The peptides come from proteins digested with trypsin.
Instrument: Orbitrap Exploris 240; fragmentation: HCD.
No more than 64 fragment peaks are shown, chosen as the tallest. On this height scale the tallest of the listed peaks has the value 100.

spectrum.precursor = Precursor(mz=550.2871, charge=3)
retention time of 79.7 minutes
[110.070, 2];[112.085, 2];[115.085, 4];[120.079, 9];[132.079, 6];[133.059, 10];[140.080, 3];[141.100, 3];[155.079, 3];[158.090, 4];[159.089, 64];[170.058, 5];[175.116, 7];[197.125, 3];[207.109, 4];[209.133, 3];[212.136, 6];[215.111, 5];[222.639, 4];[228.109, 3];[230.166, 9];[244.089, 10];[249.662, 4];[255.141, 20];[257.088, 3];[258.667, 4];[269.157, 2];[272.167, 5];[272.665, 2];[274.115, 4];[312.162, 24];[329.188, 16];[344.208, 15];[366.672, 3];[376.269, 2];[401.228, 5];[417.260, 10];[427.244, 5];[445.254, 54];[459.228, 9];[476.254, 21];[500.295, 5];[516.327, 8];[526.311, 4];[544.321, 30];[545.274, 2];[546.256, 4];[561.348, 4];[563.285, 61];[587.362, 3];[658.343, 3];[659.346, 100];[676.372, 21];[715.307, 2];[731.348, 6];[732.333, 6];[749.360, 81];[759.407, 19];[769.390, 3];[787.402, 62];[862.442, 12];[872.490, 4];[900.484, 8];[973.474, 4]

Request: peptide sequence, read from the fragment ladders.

At charge 3+, a precursor m/z of 550.2871 gives a neutral mass of 1647.839 Da.

y-ion ladder, read starting at the C-terminus, from H2O plus a proton (19.018):
y1 175.116: +156.098 = R
y2 272.167: +97.051 = P
y3 329.188: +57.021 = G
y4 476.254: +147.066 = F
y5 563.285: +87.031 = S
y6 749.360: +186.075 = W
y7 862.442: +113.082 = L/I
Subtract the last y ion from the whole peptide (MH+): 786.40 = a gap of unknown composition

b ladder, read from the N-terminal end, beginning with a proton (1.007):
b1 344.208: +343.201 = N with the terminal +229.16
b2 445.254: +101.046 = T
b3 544.321: +99.067 = V
b4 659.346: +115.025 = D
b5 787.402: +128.056 = Q
b6 900.484: +113.082 = L/I

[TMT6plex]-NTVDQIWSFGPR is the matched peptide, and its calculated mass is 1647.857 Da. The mass differences alone cannot distinguish L from I.

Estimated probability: 99%
Annotation:
R-NH3 immonium 112.09
F immonium 120.08
internal GP 155.08
y1-NH3+ 158.09
W immonium 159.09
y1+ 175.12
intact tag 230.17
internal DQ 244.09
y2-NH3+ 255.14
y2+ 272.17
internal WS 274.12
y3-NH3+ 312.16
y3+ 329.19
b1+ 344.21
y6-NH3++ 366.67
a2+ 417.26
b2-H2O+ 427.24
b2+ 445.25
y4-NH3+ 459.23
y4+ 476.25
a3+ 516.33
b3-H2O+ 526.31
b3+ 544.32
y5-H2O+ 545.27
y5-NH3+ 546.26
y5+ 563.29
b4+ 659.35
y6-H2O+ 731.35
y6-NH3+ 732.33
y6+ 749.36
a5+ 759.41
b5-H2O+ 769.39
b5+ 787.40
y7+ 862.44
a6+ 872.49
b6+ 900.48
y8-NH3+ 973.47